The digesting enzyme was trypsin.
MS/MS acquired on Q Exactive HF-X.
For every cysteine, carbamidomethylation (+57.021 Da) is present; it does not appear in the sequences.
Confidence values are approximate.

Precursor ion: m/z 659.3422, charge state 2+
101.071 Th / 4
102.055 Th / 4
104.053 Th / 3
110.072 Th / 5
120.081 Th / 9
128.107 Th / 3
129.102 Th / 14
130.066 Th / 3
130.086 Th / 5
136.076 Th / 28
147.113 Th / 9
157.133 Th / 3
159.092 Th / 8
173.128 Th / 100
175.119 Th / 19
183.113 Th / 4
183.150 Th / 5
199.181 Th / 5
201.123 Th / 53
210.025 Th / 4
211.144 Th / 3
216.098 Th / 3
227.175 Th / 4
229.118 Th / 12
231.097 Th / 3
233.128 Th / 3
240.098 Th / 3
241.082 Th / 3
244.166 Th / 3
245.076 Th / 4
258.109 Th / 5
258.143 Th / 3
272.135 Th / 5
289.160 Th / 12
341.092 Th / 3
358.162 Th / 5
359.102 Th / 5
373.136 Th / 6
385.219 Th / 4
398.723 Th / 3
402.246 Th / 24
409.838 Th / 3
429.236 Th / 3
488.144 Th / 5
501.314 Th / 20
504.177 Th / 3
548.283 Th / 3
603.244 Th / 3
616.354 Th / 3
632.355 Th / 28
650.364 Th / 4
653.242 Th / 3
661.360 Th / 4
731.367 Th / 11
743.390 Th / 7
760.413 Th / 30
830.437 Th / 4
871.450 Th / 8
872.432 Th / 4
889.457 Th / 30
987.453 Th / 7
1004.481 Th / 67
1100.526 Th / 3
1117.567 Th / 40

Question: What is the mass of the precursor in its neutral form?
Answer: 1316.670 Da, from (m/z − 1.00728) × 2.

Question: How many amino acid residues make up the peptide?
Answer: It contains 11 residues.

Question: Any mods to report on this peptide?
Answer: No, there is none to report.

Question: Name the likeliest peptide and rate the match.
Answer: SIIDEQMVLNR (confidence 99%)

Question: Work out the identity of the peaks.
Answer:
mz,ion
101.071,Q immonium
102.055,E immonium
104.053,M immonium
173.128,a2
175.119,y1
183.113,b2-H2O
199.181,int II-CO
201.123,b2
227.175,int II
229.118,int ID
240.098,int EQ-H2O
245.076,int DE
258.109,int EQ
272.135,y2-NH3
289.160,y2
358.162,int IDE
373.136,int DEQ
385.219,y3-NH3
402.246,y3
429.236,b4
501.314,y4
504.177,int DEQM
632.355,y5
743.390,y6-NH3
760.413,y6
871.450,y7-H2O
872.432,y7-NH3
889.457,y7
987.453,y8-NH3
1004.481,y8
1117.567,y9

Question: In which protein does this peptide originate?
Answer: Very long-chain specific acyl-CoA dehydrogenase, mitochondrial (DPMN_134147, A0A9D4FVQ1, Dreissena polymorpha), residues 236 to 246.

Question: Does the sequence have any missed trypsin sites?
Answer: Count: 0.

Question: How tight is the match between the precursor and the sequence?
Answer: The error is -4.5 ppm relative to the theoretical m/z of 659.3452.

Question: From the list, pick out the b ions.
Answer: b2 and b4.